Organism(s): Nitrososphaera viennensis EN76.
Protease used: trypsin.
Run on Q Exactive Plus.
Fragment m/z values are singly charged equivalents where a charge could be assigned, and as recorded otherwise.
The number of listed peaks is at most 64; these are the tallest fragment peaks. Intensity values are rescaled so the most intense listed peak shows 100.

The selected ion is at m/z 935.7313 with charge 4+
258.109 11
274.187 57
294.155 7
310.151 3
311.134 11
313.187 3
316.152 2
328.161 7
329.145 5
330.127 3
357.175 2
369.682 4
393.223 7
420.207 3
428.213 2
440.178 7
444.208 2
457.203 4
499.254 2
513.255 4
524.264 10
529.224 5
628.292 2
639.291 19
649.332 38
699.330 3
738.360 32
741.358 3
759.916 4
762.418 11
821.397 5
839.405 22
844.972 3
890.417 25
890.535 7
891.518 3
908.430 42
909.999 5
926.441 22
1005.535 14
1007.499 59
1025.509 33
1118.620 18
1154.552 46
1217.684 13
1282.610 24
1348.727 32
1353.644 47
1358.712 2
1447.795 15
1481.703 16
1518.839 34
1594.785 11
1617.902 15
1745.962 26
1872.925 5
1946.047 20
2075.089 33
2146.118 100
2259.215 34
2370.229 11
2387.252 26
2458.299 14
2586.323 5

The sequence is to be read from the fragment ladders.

With m/z 935.7313 and charge 4+, the precursor has a neutral mass of 3738.896 Da.

The y ions, taken from the C-terminus, build up from water plus a proton (19.018):
y2 274.187: +255.169 = tentatively R + V, order unknown
y(n) 649.332: +375.145 = a gap (residues unknown)
y(n) 762.418: +113.086 = L/I
y(n) 1005.535: +243.117 = tentatively D + K, or G + W, or R + S, order unknown
y(n) 1118.620: +113.085 = L/I
y(n) 1217.684: +99.064 = V
y(n) 1348.727: +131.043 = M
y(n) 1447.795: +99.068 = V
y(n) 1518.839: +71.044 = A
y(n) 1617.902: +99.063 = V
y(n) 1745.962: +128.060 = tentatively Q, or A + G, order unknown
y(n) 1946.047: +200.085 = tentatively A + E, order unknown
y(n) 2075.089: +129.042 = E
y(n) 2146.118: +71.029 = A
y(n) 2259.215: +113.097 = L/I
y(n) 2458.299: +199.084 = tentatively A + Q, order unknown
Subtracting the last y ion from MH+: 1281.60 = a gap (residues unknown)

b ions read from the N-terminal end; the starting point is a proton (1.007):
b(n) 294.155: +293.148 = tentatively H + R, order unknown
b(n) 393.223: +99.068 = V
b(n) 524.264: +131.041 = M
b(n) 639.291: +115.027 = D
b(n) 738.360: +99.069 = V
b(n) 839.405: +101.045 = T
b(n) 926.441: +87.036 = S
b(n) 1025.509: +99.068 = V
b(n) 1154.552: +129.043 = E
b(n) 1282.610: +128.058 = Q
b(n) 1353.644: +71.034 = A
b(n) 1481.703: +128.059 = Q
b(n) 1594.785: +113.082 = L/I

What the steps support is <293.148>VMDVTSVEQAQLAE<200.085><128.060>VAVMVL<243.117>L<375.145><255.169>; they leave the rest open. Leu and Ile weigh the same, so both are written L.

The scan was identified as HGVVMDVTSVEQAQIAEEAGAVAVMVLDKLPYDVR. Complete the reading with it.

- HGV: calculated 293.149, observed 293.148
- EA: calculated 200.080, observed 200.085
- GA: calculated 128.059, observed 128.060
- DK: calculated 243.122, observed 243.117
- PYD: calculated 375.143, observed 375.145
- VR: calculated 255.170, observed 255.169
The whole peptide comes to 3738.896 Da, against 3738.896 measured.

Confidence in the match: confident
Interpreted peaks:
258.109  int(EQ)
274.187  y2
294.155  b3
311.134  int(EQA-18)
313.187  int(AQI)
316.152  int(DVT)
328.161  int(QAQ)
329.145  int(EQA)
330.127  int(AEE)
357.175  int(VEQ)
369.682  b7^2
393.223  b4
420.207  b8^2
428.213  int(VEQA)
444.208  int(SVEQ)
457.203  int(EQAQ)
513.255  b10^2
524.264  b5
639.291  b6
649.332  y5
738.360  b7
741.358  b14^2
759.916  y13^2
762.418  y6
821.397  b8-18
839.405  b8
844.972  y15^2
908.430  b9-18
926.441  b9
1005.535  y8
1007.499  b10-18
1025.509  b10
1118.620  y9
1154.552  b11
1217.684  y10
1282.610  b12
1348.727  y11
1353.644  b13
1447.795  y12
1481.703  b14
1518.839  y13
1594.785  b15
1617.902  y14
1745.962  y16
1946.047  y18
2075.089  y19
2146.118  y20
2259.215  y21
2370.229  y22-17
2387.252  y22
2458.299  y23
2586.323  y24